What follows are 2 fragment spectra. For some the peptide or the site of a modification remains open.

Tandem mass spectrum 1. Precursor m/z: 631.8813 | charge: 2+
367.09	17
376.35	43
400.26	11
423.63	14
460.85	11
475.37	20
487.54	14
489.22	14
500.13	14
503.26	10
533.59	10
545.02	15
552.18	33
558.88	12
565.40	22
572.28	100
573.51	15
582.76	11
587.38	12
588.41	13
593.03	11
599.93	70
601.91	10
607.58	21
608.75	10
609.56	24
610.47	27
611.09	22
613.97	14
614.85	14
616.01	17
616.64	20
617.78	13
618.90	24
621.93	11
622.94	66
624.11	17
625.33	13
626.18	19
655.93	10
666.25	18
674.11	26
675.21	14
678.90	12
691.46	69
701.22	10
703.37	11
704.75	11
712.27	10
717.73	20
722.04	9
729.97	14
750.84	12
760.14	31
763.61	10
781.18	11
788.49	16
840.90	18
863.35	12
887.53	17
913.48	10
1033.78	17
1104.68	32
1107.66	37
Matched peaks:
376.35 y_1 +K[+229.1629]
475.37 y_2 +V
588.41 y_3 +L
691.46 y_4 +C
863.35 y_6 +GD
400.26 b_2 +[+229.1629]-GL
572.28 b_4 +GD
887.53 b_7 +CLV
788.49 b_6 or y_5-H2O
622.94 prec-H2O^2
Interpretation: [+229.1629]-GLGDCLVK[+229.1629]
Confidence: 90%
Source protein: ADP/ATP translocase 2 (Slc25a5, P51881)

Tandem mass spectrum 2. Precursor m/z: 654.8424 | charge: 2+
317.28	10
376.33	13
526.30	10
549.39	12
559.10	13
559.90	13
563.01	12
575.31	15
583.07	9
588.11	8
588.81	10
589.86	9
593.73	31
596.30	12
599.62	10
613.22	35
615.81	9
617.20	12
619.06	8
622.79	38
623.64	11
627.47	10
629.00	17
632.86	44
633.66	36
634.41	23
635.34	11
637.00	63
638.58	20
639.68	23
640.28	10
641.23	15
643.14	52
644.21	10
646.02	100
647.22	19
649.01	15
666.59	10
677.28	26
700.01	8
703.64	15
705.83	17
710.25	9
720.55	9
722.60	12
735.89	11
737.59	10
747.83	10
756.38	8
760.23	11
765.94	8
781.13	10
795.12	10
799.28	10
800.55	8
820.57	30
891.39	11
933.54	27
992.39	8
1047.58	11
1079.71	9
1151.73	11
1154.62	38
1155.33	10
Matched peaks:
376.33 y_3 +SNR
703.64 y_6 +DVL
549.39 b_3 +[+229.1629]-MTS
820.57 b_6 +GDV
933.54 b_7 +L
646.02 prec-H2O^2
Interpretation: [+229.1629]-MTSGDVLSNR
Confidence: 35%
Next best: other, probability 65%

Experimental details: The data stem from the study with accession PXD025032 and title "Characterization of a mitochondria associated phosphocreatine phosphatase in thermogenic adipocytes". Species: Mus musculus. Adipose tissue lysed in SDS buffer, reduced, alkylated, methanol/chloroform precipitated, Lys-C/trypsin digested, C18 cleanup, TMTpro labelled and pooled, basic pH reversed-phase fractionation, LC-MS on Orbitrap Fusion Lumos. The protein sample was treated with trypsin for digestion. Instrument and fragmentation method: Orbitrap Fusion Lumos, CID. Fragment masses are of low resolution, good to about 0.5 m/z.